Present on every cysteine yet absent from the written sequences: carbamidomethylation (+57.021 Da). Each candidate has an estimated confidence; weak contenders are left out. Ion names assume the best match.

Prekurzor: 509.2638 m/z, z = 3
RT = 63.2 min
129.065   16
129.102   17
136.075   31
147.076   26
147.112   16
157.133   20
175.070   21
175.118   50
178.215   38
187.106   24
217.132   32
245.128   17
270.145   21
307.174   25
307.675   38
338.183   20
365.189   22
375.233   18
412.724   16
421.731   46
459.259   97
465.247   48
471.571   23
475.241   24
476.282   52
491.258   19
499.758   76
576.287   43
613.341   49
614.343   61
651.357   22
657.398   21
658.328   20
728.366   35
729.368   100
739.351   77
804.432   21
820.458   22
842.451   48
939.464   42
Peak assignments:
ion	m/z
y1+ +R	175.12
y2+ +Y	338.18
y3+ +H	475.24
y4+ +T	576.29
y5+ +Y	739.35
y7+ +SI	939.46
y10++ +FTQ	658.33
y11+++ +P	471.57
b4+	459.26
immonium Y	136.08
Ranking:
- LPFTQSIYTHYR (99%)
Mods: none
Precursor mass error: -1.9 ppm
Matched intensity: 30%
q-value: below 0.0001
Protein match: Trafficking protein particle complex subunit 14 (TRAPPC14, Q8WVR3)
Position in protein: 348-359
Stretches of unproven order: F3-T4, S6-I7

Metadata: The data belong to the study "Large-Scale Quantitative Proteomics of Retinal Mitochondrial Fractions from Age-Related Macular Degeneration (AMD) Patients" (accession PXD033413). Biological source: Homo sapiens. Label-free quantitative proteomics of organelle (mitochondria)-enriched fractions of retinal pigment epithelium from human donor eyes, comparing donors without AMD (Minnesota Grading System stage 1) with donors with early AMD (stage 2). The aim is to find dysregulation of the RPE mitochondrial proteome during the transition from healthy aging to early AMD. Recorded for this sample: material: retinal pigment epithelium, organelle-enriched fraction; clinical group: early AMD (Minnesota Grading System stage 2). Proteolytic enzyme: trypsin. The instrument used was Orbitrap Fusion Lumos.